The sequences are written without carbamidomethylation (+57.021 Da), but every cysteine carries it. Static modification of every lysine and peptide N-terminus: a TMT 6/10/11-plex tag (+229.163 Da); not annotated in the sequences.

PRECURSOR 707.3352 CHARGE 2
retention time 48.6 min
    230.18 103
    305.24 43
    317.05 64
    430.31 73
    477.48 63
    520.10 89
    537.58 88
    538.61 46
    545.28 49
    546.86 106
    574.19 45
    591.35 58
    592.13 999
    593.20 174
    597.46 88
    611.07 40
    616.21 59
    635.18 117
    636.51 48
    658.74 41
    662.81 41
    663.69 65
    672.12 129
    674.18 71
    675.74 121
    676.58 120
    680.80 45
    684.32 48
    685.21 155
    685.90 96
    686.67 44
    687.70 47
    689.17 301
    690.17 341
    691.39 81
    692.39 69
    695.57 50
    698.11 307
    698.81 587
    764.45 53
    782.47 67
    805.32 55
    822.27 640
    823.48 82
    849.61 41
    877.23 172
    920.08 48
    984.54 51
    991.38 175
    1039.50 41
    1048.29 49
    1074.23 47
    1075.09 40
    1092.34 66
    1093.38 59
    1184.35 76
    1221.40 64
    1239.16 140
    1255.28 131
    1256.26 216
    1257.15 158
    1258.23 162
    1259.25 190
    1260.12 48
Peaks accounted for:
  317.05 b1
  520.10 y4-NH3
  574.19 b3-H2O
  592.13 b3
  593.20 b3 isotope
  689.17 b4-H2O
  690.17 y6-NH3 or b4-NH3
  698.11 precursor-H2O^2+
  805.32 y7-NH3
  822.27 y7
  877.23 b6
  991.38 b7
  1092.34 b8
  1221.40 b9-H2O
Assignment: SCDDGLNTFR (confidence 99%)
Precursor neutral mass: 1412.656 Da
Stretches of unproven order: C2-D3, D4-L6, F9-R10

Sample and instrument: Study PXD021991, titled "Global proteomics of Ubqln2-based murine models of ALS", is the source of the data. The study's record names Homo sapiens and Mus musculus. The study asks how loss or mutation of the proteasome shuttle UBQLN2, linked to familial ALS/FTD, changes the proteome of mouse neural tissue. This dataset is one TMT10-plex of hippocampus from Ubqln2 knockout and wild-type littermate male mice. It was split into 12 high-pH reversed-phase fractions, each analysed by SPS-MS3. Recorded for this sample: material: hippocampus; tmt channels: Ubqln2 knockout and wild type littermates mixed; method: TMT10-plex SPS-MS3, Orbitrap Fusion; fraction: 8. The protease here was trypsin. Precursor fragmentation: CID. Fragment m/z values are accurate only to about 0.5.